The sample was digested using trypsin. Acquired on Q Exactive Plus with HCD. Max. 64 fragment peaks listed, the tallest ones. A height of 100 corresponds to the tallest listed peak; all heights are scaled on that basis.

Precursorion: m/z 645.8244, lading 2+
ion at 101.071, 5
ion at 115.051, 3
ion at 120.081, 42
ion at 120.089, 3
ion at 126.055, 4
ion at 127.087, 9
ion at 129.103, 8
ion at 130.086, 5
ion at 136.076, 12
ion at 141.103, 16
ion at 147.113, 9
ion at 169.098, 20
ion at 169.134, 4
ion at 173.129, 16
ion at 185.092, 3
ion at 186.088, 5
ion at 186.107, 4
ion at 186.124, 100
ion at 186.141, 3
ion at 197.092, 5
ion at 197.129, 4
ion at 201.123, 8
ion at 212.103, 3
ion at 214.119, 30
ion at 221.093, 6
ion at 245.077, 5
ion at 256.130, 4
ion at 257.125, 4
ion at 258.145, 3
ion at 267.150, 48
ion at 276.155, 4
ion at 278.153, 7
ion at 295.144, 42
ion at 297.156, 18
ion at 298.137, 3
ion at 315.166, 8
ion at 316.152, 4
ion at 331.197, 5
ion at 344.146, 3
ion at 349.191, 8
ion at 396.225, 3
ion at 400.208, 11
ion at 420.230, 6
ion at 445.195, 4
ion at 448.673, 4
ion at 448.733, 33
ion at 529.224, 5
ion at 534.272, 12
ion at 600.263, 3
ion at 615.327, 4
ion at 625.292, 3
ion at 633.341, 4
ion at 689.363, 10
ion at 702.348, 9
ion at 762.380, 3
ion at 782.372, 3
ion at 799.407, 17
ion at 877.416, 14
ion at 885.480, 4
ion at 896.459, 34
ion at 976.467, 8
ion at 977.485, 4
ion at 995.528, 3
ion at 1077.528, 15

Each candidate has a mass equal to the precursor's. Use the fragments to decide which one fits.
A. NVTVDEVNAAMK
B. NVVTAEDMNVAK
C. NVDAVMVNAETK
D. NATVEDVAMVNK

The answer is A.

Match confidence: 99%
Matched peaks: y1-H2O = 129.103; y1-NH3 = 130.086; y1 = 147.113; a2 = 186.124; b2-NH3 = 197.092; b2 = 214.119; NAA internal = 257.125; y2 = 278.153; b3-H2O = 297.156; b3-NH3 = 298.137; b3 = 315.166; TVD internal = 316.152; VDE internal = 344.146; y3 = 349.191; b4-H2O = 396.225; y4 = 420.230; TVDE internal = 445.195; y5 = 534.272; y6 = 633.341; y7 = 762.380; y8 = 877.416; y10 = 1077.528